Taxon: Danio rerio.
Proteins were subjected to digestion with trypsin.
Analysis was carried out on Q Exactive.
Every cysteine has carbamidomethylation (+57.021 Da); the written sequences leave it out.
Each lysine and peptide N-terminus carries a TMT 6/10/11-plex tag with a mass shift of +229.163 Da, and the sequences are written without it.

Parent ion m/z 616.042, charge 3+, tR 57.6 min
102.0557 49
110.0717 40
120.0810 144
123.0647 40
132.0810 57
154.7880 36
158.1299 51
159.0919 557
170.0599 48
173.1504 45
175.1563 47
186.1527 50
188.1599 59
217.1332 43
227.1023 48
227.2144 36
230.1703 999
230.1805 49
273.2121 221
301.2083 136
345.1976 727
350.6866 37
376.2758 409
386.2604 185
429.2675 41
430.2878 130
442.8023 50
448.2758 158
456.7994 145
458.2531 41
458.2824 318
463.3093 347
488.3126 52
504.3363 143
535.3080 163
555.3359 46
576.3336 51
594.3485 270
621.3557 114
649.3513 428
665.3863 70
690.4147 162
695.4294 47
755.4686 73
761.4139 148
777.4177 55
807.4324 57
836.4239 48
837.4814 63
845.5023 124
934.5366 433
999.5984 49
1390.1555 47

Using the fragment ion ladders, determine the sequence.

Taking the precursor at m/z 616.042 with its charge of 3+, we get a neutral mass of 1845.104 Da.

The y-ion series, read from the C-terminus, with a start of 19.018 (water plus a proton):
y1 376.2758: +357.2580 = K(+229.16)
y2 504.3363: +128.0605 = Q
y3 690.4147: +186.0784 = W
y4 837.4814: +147.0667 = F
y5 934.5366: +97.0552 = P
Going from the last y ion to the whole peptide (MH+): 911.57 = an unassigned stretch

From the N-terminus, the b series, with one proton (1.007) as its origin:
b1 345.1976: +344.1903 = D with the terminal +229.16
b2 458.2824: +113.0848 = L/I
b3 555.3359: +97.0535 = P

Given the precursor mass, the b ion at 555.3359 and the y ion at 934.5366 break bonds that are 357.25 apart: K(+229.16)

The assignment is DLPKPFWQK, and calculation gives its mass as 1845.112 Da. The ladders do not distinguish L from I.

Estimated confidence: 99%
Ion assignments:
230.1703  intact tag
345.1976  b1
159.0919  imm W
934.5366  y5
376.2758  y1
458.2824  b2
690.4147  y3
456.7994  b4 2+
120.0810  imm F
504.3363  y2
430.2878  a2
837.4814  y4
555.3359  b3